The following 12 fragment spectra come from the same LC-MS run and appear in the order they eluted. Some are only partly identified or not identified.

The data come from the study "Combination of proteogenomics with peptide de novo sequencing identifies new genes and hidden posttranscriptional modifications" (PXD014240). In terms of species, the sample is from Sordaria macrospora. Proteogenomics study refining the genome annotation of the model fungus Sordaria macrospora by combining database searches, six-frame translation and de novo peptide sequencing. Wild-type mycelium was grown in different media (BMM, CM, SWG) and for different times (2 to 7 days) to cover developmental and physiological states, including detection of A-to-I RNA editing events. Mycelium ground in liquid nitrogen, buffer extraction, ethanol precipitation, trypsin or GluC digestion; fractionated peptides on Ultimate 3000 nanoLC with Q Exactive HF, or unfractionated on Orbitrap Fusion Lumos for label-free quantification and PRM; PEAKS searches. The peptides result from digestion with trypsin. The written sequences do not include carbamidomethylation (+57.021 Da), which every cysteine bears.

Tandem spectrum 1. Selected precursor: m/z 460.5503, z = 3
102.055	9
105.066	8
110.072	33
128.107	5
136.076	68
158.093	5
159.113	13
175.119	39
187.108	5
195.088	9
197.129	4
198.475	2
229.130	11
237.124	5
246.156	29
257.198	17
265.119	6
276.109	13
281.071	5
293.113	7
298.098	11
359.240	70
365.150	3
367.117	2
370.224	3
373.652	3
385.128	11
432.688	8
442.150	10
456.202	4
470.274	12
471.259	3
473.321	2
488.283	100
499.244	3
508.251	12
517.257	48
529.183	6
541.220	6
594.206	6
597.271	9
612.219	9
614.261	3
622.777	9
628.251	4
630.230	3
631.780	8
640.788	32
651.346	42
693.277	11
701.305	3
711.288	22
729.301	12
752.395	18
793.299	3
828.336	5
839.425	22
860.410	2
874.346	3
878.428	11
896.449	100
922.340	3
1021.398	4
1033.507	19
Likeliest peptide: no peptide assigned

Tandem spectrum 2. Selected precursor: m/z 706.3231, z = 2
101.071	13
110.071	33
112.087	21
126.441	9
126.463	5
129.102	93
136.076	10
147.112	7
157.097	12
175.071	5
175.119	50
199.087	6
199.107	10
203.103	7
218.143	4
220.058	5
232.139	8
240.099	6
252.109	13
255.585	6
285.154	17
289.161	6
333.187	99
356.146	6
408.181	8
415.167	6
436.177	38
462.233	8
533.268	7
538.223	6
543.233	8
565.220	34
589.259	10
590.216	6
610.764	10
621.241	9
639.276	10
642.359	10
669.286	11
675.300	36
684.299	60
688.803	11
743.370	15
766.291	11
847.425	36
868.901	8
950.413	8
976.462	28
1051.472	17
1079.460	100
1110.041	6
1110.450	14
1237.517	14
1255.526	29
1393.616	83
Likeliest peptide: no reliable match

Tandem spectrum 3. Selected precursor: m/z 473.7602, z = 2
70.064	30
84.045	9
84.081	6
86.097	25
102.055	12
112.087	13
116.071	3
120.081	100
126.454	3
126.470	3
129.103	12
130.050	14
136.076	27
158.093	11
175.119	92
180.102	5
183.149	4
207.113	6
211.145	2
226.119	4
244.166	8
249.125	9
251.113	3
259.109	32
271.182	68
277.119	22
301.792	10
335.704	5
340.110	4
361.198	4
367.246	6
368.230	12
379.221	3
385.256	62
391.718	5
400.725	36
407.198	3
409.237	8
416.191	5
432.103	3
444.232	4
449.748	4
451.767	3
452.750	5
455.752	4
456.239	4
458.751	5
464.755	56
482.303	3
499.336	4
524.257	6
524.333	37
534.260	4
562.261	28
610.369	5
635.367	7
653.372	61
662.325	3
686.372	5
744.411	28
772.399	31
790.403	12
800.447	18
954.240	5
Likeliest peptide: (ac)-SFERPLR, 85%
Bonds covered: 5 of 6; Source protein: CENP-V/GFA domain-containing protein (SMACR_02294, A0A8S8ZJ60); Residues: 2-8
Annotated peaks: 120.081: F immonium; 175.119: y1+; 271.182: y4++; 385.256: y3+; 653.372: y5-NH3+; 464.755: precursor-H2O++; 524.333: y4-NH3+; 400.725: y6-NH3++; 259.109: b2-H2O+; 772.399: b6+; 70.064: P immonium; 562.261: b4+; 86.097: L/I immonium; 277.119: b2+; 800.447: y6-NH3+; 130.050: b1+; 112.087: R-NH3 immonium; 102.055: a1+; 368.230: y3-NH3+; 158.093: y1-NH3+; 249.125: a2+; 84.045: E-H2O immonium; 409.237: y6++; 367.246: y3-H2O+; 335.704: y5++; 183.149: int PL-CO; 211.145: int PL

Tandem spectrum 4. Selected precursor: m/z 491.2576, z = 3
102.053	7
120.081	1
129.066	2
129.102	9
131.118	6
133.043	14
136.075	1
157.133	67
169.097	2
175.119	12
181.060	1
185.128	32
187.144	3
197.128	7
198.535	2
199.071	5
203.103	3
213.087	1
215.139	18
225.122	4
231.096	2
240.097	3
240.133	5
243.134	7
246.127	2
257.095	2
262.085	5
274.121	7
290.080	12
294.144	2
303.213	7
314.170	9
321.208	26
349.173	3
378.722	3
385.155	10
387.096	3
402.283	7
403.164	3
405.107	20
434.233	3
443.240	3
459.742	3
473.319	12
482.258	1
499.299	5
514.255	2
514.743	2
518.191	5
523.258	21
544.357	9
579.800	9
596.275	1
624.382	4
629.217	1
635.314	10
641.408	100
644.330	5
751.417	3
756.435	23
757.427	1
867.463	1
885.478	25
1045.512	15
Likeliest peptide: unknown

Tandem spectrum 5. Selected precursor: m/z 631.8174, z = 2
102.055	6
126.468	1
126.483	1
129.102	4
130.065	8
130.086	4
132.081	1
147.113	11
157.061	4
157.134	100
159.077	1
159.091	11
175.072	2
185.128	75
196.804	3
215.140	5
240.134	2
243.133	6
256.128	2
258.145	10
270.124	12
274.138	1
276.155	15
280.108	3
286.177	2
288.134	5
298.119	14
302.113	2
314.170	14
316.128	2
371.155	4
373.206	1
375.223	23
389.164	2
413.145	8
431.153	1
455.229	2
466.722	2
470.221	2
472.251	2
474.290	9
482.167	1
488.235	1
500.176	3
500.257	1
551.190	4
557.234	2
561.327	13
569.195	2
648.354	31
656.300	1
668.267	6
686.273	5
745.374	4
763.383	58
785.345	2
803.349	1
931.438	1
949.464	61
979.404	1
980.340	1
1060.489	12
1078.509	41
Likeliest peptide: unknown

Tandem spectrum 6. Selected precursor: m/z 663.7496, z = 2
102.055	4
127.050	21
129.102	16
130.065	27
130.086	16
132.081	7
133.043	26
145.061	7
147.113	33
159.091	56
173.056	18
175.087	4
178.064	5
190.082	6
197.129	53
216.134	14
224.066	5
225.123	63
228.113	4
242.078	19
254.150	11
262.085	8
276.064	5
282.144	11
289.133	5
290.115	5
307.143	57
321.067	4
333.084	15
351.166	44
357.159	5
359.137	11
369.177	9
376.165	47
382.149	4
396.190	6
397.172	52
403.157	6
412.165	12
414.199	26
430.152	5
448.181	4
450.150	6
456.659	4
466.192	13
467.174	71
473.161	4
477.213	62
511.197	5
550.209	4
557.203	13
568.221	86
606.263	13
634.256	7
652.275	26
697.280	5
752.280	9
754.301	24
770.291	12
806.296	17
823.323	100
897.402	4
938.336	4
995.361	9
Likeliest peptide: no reliable match

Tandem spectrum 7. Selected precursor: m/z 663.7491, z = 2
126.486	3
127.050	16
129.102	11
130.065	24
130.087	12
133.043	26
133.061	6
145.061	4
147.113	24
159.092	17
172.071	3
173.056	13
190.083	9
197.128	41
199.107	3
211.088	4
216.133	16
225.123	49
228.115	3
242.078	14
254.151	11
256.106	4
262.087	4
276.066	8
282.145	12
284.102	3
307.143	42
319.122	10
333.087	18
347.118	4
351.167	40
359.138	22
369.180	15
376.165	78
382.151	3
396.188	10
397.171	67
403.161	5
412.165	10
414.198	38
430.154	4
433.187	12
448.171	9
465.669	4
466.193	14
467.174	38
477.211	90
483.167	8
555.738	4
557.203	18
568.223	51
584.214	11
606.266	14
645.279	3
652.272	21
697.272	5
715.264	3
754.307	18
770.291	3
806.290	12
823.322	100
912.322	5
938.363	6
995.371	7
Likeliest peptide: no peptide assigned

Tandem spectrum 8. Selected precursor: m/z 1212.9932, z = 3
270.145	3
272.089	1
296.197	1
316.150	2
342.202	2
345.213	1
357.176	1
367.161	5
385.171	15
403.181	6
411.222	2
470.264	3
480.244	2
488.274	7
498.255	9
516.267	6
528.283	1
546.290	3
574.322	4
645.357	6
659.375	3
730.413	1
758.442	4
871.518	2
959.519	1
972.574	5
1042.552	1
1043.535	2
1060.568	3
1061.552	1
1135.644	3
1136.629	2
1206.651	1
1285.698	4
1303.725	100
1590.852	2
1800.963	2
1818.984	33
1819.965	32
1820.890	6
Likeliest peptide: unassigned

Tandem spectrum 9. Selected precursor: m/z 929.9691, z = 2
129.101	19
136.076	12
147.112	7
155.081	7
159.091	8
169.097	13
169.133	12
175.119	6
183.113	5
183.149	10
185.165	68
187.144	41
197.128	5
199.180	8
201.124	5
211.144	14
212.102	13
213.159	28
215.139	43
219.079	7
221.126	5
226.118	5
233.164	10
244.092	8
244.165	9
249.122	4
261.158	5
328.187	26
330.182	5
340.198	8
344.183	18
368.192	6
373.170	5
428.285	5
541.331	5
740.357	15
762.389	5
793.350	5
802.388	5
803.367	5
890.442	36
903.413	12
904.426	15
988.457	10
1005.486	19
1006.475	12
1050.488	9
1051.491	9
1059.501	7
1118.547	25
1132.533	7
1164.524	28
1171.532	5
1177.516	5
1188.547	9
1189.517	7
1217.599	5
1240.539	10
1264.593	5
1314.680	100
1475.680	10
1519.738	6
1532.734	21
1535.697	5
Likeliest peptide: not identified

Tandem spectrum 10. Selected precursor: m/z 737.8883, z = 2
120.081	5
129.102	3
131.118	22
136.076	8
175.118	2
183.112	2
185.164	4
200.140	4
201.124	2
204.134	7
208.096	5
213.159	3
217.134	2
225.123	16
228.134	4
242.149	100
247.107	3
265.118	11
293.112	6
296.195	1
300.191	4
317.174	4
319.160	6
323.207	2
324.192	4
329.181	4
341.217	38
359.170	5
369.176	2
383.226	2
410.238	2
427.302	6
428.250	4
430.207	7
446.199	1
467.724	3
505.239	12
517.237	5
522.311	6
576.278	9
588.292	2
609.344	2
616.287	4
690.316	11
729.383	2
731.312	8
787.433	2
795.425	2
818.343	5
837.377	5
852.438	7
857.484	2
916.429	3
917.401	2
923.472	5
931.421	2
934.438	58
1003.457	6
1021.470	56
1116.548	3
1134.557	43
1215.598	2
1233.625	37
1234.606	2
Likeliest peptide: no confident match

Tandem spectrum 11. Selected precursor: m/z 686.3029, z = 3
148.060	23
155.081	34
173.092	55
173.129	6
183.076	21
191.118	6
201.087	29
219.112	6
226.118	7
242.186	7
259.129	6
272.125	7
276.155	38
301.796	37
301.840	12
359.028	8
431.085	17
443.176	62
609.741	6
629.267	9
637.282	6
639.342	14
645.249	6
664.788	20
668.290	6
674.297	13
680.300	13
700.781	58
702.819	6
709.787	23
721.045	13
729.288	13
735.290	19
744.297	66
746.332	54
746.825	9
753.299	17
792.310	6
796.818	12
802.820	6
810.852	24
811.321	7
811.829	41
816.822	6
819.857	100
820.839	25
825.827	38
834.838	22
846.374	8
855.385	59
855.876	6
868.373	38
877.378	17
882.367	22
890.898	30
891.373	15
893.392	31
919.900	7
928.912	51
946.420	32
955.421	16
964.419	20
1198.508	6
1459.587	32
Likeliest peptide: no confident match

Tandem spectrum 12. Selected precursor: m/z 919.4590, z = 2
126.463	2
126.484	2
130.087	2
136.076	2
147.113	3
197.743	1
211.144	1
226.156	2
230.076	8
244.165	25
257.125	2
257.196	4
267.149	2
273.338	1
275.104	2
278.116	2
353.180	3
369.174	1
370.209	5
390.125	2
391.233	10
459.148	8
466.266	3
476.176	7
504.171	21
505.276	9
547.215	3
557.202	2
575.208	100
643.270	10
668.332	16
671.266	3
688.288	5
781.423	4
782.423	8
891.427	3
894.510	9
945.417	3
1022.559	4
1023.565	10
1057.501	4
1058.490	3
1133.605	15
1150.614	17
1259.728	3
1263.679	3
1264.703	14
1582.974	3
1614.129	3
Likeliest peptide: unassigned